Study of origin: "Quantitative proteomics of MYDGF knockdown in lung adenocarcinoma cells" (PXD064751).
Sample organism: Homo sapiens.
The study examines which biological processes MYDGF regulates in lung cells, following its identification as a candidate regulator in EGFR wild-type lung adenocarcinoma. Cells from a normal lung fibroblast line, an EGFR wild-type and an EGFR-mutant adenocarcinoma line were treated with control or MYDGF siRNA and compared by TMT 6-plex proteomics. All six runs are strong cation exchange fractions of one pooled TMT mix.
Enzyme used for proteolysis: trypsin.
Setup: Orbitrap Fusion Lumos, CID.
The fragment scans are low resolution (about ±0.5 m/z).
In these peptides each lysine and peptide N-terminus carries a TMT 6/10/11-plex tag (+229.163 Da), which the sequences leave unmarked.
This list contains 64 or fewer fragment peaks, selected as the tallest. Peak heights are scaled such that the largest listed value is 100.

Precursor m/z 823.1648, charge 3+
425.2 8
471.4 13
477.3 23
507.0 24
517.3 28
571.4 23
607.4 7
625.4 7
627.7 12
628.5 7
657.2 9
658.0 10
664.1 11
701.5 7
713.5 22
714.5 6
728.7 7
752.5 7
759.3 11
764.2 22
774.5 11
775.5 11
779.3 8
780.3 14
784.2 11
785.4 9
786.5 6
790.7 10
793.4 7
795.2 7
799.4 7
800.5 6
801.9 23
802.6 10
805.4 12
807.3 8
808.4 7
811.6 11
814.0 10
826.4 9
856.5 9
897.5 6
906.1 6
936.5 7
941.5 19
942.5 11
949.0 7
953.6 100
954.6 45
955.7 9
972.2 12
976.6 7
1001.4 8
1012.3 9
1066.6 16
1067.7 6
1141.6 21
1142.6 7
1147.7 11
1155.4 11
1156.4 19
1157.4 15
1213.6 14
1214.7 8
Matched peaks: y5 (856.5) | y6 +P (953.6) | y6^2 (477.3) | y7 +I (1066.6) | y8 +F (1213.6) | y8^2 (607.4) | y9^2 +L (664.1) | y11^2 +AE (764.2) | b3 +TSV (517.3) | b5 +PV (713.5) | b7 +LD (941.5) | b9 +AE (1141.6) | b9^2 (571.4) | b11^2 +LF (701.5) | y6-17 (936.5) | b5 iso1 (714.5) | b7 iso1 (942.5) | y6 iso1 (954.6) | y7 iso1 (1067.7) | b9 iso1 (1142.6) | y8 iso1 (1214.7)
Candidate sequences:
* TSVPVLDAELFIPPKINR [very strong, 99%]
Calculated mass: 2466.4616 Da
Share of listed intensity explained: 49%
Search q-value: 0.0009
Observed mass: 2466.473 Da